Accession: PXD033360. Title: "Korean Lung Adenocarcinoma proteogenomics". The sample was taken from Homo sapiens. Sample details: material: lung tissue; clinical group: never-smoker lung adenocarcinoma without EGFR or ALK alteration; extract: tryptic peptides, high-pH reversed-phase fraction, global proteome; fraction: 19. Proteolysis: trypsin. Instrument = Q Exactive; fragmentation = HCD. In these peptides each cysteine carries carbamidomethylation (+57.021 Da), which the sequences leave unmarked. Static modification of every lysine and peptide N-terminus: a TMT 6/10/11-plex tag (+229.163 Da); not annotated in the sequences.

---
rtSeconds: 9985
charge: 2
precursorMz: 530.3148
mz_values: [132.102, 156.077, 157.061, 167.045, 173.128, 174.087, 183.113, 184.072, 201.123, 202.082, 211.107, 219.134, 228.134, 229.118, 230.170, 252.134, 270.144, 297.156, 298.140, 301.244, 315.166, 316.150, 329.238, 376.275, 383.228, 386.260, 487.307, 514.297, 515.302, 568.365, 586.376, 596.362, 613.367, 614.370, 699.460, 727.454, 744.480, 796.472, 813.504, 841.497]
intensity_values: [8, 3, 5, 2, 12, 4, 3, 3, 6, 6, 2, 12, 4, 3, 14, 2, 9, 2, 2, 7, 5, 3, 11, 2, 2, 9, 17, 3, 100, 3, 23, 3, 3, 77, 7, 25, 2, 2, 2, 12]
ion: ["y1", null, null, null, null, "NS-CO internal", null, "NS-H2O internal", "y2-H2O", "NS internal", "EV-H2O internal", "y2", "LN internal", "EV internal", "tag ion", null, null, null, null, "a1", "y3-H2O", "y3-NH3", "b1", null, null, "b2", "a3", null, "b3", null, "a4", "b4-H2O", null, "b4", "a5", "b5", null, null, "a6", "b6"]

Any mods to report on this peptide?
Modifications to report: none.

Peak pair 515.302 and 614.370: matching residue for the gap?
Gap 99.068: valine (V), residue mass 99.068.

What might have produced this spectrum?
{"VGEVLNSI": "99%"}